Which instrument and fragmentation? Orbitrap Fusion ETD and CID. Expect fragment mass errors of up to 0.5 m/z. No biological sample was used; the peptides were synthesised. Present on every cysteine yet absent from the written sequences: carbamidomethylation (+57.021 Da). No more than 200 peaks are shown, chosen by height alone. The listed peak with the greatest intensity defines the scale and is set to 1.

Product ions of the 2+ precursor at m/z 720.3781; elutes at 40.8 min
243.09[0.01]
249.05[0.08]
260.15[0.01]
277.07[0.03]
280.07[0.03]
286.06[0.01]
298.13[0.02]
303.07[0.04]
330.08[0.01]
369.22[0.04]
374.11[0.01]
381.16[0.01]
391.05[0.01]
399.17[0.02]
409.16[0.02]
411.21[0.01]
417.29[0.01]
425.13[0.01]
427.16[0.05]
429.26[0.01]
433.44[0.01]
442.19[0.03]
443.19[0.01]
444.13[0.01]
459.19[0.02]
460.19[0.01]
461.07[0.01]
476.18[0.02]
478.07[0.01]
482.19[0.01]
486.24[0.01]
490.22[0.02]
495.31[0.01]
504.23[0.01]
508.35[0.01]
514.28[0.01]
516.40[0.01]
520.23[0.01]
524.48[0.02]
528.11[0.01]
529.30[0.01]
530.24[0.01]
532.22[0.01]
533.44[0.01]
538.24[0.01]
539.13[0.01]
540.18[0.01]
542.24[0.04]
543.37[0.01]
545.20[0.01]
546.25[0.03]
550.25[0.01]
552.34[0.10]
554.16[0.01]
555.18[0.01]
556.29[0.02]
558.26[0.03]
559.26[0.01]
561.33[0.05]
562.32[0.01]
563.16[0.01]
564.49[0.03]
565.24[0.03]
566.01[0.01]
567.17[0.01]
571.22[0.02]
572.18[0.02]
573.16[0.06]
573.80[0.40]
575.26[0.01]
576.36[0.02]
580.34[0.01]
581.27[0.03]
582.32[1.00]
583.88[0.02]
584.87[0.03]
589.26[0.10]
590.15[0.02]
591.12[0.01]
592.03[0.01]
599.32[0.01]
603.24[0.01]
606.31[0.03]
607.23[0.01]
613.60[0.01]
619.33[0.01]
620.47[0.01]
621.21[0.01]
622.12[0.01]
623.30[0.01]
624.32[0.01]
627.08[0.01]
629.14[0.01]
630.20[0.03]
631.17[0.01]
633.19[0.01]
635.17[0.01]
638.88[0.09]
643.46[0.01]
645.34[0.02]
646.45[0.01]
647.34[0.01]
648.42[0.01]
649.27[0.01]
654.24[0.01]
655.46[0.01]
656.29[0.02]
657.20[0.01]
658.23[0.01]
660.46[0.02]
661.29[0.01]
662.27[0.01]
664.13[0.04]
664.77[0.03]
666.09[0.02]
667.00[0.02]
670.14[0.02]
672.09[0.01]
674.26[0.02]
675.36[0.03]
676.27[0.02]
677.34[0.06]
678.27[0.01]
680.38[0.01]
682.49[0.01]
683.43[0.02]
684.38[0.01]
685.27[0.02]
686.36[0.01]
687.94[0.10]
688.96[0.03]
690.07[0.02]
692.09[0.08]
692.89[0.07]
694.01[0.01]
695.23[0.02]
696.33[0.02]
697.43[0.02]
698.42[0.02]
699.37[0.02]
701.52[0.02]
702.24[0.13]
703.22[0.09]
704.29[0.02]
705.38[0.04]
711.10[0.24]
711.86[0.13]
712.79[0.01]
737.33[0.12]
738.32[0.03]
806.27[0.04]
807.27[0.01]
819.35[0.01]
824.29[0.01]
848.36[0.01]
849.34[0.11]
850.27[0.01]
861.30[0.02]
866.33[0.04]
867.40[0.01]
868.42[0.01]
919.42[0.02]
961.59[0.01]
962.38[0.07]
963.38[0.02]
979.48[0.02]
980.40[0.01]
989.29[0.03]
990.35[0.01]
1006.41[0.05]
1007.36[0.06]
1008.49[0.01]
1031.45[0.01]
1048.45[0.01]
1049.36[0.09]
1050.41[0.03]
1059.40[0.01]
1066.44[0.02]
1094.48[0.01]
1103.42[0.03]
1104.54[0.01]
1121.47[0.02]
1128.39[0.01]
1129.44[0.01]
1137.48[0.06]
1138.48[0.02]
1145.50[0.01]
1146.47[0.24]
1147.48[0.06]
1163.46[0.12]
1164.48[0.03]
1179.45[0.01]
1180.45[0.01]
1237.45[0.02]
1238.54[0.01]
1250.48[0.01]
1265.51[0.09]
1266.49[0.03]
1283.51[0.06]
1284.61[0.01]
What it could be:
1. YLPSLEMFRQR: secure
Modifications: none
Formula: C65H102N18O17S
Theoretical neutral mass: 1438.7391 Da
Precursor error: +1.8 ppm
Precursor neutral mass: 1438.742 Da
Interpreted peaks: 582.32: y9 2+ | 711.10: prec-H2O 2+ | 1146.47: y9-NH3 | 1163.46: y9 | 737.33: y5 | 849.34: y6-NH3 | 589.26: y4-NH3 | 638.88: y10 2+ | 1265.51: b10 | 1049.36: y8-NH3 | 249.05: a2 | 962.38: y7-NH3 | 1137.48: b9 | 1147.48: y9-NH3 M+1 | 303.07: y2 | 806.27: a7 | 369.22: y5 2+ | 866.33: y6 | 1164.48: y9 M+1 | 606.31: y4 | 442.19: y3-NH3 | 546.25: a5 | 1266.49: b10 M+1 | 1050.41: y8-NH3 M+1 | 277.07: b2 | 738.32: y5 M+1 | 1066.44: y8 | 490.22: y7 2+ | 590.15: y4-NH3 M+1 | 1138.48: b9 M+1 | 607.23: y4 M+1 | 850.27: y6-NH3 M+1 | 867.40: y6 M+1